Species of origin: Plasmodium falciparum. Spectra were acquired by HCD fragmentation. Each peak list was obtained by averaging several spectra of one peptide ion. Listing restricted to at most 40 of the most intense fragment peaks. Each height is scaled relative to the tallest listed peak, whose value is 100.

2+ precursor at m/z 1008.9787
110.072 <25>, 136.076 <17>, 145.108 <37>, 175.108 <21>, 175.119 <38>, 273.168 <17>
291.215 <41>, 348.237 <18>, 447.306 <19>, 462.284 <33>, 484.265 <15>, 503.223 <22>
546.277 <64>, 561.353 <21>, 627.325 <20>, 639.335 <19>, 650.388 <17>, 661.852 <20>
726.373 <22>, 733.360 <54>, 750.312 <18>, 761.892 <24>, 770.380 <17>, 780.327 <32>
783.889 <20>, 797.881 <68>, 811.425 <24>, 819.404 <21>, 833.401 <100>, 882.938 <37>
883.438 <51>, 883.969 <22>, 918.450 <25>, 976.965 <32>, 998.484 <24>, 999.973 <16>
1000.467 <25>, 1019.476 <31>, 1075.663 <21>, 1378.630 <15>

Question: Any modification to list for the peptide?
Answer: Yes, the peptide bears an iTRAQ 4-plex tag on the N-terminus.

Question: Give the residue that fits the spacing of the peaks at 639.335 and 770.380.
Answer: Measured gap 131.045 versus residue mass 131.040: a match to methionine (M).

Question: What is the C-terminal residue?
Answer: R = arginine.

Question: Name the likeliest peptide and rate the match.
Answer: [+144.1021]-QQTHMLDVMQDHFSR [0.99]

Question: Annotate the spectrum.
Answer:
- immonium H, 110.072
- whole tag, 145.108
- y1, 175.119
- b1, 273.168
- b3-H2O, 484.265
- y4, 546.277
- b4, 639.335
- b5, 770.380
- b7, 998.484
- prec-H2O²⁺, 999.973
- prec-NH3²⁺, 1000.467
- y8, 1019.476
- y11, 1378.630

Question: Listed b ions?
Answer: b1, b4, b5 and b7.

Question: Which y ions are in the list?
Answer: y1, y4, y8 and y11.

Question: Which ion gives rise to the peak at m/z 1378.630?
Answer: m/z 1378.630 is y11: the last 11 residues (MLDVMQDHFSR), charge 1+.